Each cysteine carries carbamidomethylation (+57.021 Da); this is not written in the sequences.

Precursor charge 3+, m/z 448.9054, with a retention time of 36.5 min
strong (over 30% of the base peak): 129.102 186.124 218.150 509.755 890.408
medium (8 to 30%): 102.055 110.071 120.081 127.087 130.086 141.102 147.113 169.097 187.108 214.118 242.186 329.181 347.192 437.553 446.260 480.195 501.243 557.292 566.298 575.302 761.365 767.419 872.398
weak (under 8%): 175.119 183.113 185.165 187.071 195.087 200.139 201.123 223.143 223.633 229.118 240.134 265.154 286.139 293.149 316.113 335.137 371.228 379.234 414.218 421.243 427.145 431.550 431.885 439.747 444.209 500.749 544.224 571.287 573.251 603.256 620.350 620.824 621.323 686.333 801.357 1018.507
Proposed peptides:
  NVLKEGQ(deam)EVEAK [0.98]
Mass error: +0.8 ppm
Matched intensity: 72%
Cleavages seen: 9 of 11
Precursor neutral mass: 1343.694 Da
Order not shown by the fragments: N1-V2, G6-Q7
Annotated peaks: immonium E at 102.055, y1-H2O at 129.102, y1-NH3 at 130.086, y1 at 147.113, a2 at 186.124, int. EG at 187.071, y2-H2O at 200.139, y2-NH3 at 201.123, b2 at 214.118, y2 at 218.150, y4^2+ at 223.633, int. EV at 229.118, int. LK at 242.186, int. EGQ(deam) at 316.113, y3-H2O at 329.181, y3 at 347.192, int. LKE at 371.228, int. KEGQ(deam) at 444.209, y4 at 446.260, y9-H2O^2+ at 500.749, y9-NH3^2+ at 501.243, y9^2+ at 509.755, y5-H2O at 557.292, y10^2+ at 566.298, y5 at 575.302, y6-H2O at 686.333, y7 at 761.365, y8-H2O at 872.398, y8 at 890.408, y9 at 1018.507

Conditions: Enzymatic digestion was performed using trypsin. For these measurements the instrument was Q Exactive HF.